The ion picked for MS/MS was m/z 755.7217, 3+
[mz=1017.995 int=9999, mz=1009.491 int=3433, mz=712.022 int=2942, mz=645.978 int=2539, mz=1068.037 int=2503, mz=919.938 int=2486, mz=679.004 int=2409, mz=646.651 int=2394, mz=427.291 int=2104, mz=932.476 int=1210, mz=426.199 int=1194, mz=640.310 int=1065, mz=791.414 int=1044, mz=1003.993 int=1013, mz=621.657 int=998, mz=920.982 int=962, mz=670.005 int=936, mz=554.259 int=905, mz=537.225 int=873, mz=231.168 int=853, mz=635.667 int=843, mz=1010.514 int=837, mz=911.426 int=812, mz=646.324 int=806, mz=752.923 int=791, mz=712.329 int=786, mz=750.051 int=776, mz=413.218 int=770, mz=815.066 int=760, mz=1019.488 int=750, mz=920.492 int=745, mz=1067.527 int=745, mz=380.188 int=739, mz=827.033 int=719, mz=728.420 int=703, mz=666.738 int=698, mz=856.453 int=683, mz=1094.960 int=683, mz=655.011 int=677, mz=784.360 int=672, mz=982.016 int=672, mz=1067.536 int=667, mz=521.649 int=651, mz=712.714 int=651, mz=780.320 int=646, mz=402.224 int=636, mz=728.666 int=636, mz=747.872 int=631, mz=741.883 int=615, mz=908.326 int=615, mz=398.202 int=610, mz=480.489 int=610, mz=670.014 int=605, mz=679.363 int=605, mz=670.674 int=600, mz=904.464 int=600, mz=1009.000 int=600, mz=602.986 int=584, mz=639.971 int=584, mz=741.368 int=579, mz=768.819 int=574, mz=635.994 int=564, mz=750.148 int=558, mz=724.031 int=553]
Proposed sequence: GDGPVQGTIHFEQKASGEPVVL (prob. 0.90)
Chemical formula: C100H157N27O33; Calculated monoisotopic mass: 2264.1437 Da; Share of listed intensity explained: 40%; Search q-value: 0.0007; Organism: Mus musculus; Residues whose order the peaks leave open: G1-G3, P4-V5, G7-T8, I9-K14, A15-E18, P19-V20
Fragment ions: 231.168 y2; 398.202 a5; 426.199 b5; 427.291 y4; 537.225 b6-NH3; 554.259 b6; 679.363 y19^3; 712.329 b8; 747.872 b14^2; 750.051 precursor-NH3^3; 856.453 y16^2; 911.426 b18-NH3^2; 919.938 b18^2; 920.492 y17^2; 1009.000 b20-H2O^2; 1009.491 b20-NH3^2; 1017.995 b20^2; 1067.536 b21^2

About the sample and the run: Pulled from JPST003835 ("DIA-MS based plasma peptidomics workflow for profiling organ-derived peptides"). The biological source of the sample is Mus musculus. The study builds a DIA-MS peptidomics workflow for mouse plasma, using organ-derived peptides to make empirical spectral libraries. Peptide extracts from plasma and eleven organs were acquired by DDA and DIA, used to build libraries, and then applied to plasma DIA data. Sample conditions: material: kidney; extract: endogenous peptide extract. Protease digestion: not performed. Measured on timsTOF HT.